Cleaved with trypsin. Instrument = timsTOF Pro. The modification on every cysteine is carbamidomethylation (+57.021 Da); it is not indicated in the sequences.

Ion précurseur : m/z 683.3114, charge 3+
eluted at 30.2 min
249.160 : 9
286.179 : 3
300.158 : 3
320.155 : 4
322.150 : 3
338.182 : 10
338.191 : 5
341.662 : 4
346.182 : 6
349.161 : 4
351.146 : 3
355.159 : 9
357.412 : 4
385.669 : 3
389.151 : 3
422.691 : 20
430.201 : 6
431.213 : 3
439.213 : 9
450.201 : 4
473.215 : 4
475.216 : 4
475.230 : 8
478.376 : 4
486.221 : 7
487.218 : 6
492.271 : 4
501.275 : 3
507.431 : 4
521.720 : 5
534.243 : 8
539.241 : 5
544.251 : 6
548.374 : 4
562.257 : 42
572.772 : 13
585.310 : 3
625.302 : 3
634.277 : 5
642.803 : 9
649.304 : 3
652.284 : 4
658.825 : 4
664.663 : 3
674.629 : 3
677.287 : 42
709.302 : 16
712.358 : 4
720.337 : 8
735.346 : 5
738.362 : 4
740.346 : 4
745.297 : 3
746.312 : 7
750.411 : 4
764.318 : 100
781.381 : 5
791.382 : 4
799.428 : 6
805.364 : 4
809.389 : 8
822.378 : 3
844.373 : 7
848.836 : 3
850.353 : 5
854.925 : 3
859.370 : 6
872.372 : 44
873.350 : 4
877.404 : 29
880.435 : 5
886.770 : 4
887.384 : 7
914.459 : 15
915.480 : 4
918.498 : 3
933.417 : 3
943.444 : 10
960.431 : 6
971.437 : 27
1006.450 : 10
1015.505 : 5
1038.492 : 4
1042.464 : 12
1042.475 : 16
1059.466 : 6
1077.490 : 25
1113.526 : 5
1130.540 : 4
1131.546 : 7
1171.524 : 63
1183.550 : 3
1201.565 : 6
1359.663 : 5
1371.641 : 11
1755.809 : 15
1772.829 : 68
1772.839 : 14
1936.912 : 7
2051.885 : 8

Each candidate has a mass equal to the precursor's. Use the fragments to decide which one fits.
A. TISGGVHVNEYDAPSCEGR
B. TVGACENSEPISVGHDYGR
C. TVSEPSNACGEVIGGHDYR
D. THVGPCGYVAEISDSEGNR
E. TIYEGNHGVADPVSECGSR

Answer: D

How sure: 99%
Fragment matches: 346.182 y3, 475.230 y4, 562.257 y5, 677.287 y6, 764.318 y7, 877.404 y8, 439.213 y8^2+, 1006.450 y9, 1077.490 y10, 539.241 y10^2+, 338.182 b3, 652.284 b6, 709.302 b7, 355.159 b7^2+, 872.372 b8, 971.437 b9, 486.221 b9^2+, 1042.475 b10, 1171.524 b11, 642.803 b12^2+, 1371.641 b13, 544.251 y5-18, 746.312 y7-18, 430.201 y8-18^2+, 1059.466 y10-18, 634.277 b6-18, 844.373 a8, 943.444 a9, 300.158 int. VAE